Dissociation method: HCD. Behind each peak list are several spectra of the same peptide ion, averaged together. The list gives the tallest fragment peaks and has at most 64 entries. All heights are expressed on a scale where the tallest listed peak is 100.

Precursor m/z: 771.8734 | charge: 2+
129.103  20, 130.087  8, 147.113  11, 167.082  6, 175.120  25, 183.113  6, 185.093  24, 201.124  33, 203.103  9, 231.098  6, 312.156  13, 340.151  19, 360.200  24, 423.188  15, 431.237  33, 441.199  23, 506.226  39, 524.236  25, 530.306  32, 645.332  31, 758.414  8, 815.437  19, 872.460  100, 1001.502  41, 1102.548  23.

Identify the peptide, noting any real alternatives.
Q(-17.03)EVTTEGGLDVAGQR
Reliability: 0.99

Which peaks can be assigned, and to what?
175.120	y1
183.113	int VT-H2O
185.093	int TT-H2O
201.124	int VT
203.103	int TT
231.098	int TE
312.156	a3
340.151	b3
360.200	y3
423.188	b4-H2O
431.237	y4
441.199	b4
524.236	b5-H2O
530.306	y5
645.332	y6
758.414	y7
815.437	y8
872.460	y9
1001.502	y10
1102.548	y11

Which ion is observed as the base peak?
m/z 872.460 is assigned as y9, that is, the last 9 residues (GGLDVAGQR), charge 1+.